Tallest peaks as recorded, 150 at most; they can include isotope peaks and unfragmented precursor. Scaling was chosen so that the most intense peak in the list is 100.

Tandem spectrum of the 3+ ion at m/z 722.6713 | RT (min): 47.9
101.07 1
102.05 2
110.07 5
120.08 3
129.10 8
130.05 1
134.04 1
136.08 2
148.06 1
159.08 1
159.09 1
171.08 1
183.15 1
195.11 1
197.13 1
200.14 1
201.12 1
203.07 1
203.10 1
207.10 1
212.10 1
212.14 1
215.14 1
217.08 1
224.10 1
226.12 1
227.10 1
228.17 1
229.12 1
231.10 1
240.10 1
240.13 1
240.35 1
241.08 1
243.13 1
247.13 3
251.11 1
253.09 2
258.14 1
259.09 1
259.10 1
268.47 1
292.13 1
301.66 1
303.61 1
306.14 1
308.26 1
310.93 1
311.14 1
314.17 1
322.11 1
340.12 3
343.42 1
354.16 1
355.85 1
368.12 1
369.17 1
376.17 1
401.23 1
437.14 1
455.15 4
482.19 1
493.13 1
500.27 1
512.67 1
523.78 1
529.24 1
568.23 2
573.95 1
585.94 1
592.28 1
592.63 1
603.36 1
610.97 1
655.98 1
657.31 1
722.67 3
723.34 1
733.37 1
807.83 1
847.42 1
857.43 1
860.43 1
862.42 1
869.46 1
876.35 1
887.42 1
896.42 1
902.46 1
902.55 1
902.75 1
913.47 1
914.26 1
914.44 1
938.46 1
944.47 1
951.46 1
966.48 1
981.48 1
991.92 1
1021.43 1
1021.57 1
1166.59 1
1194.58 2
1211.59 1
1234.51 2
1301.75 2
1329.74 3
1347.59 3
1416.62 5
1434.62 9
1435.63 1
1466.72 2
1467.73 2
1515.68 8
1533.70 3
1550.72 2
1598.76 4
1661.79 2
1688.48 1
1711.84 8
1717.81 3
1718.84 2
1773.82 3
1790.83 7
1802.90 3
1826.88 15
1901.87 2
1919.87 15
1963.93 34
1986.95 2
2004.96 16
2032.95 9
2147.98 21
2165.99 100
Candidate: SDHDLMYTRDLSVKEELD
Confidence in the match: 0.99
PTMs: none
Precursor mass error: -1.2 ppm
Backbone bonds with an ion: 14 of 17
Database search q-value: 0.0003
From protein: DNA excision repair protein ERCC-6-like (ERCC6L, A6QQR4)
Species: Bos taurus
Order taken from the database: S1-D2, Y7-T8, R9-D10
Explained peaks: 102.05 = immonium E; 110.07 = immonium H; 134.04 = y1; 136.08 = immonium Y; 201.12 = int(LS); 203.07 = b2; 215.14 = int(EL-CO); 228.17 = int(VK); 229.12 = y2-H2O; 231.10 = int(EE-CO); 240.13 = int(KE-H2O); 241.08 = int(EE-H2O); 243.13 = int(EL); 247.13 = y2; 253.09 = int(DH); 258.14 = int(KE); 259.09 = int(EE); 322.11 = b3-H2O; 340.12 = b3; 368.12 = int(DHD); 376.17 = y3; 437.14 = b4-H2O; 455.15 = b4; 482.19 = b8++; 500.27 = int(KEEL); 568.23 = b5; 722.67 = precursor+++; 847.42 = y14-H2O++; 1234.51 = b10; 1347.59 = b11; 1416.62 = b12-H2O; 1434.62 = b12; 1435.63 = b12 M+1; 1467.73 = y12; 1515.68 = b13-H2O; 1533.70 = b13; 1598.76 = y13; 1661.79 = b14; 1711.84 = y14; 1790.83 = b15; 1826.88 = y15; 1901.87 = b16-H2O; 1919.87 = b16; 1963.93 = y16; 2004.96 = a17; 2032.95 = b17; 2165.99 = precursor

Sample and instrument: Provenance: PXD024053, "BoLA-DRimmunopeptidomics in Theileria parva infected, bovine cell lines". The sample material stems from Bos taurus. Measurement was carried out with no protease digestion.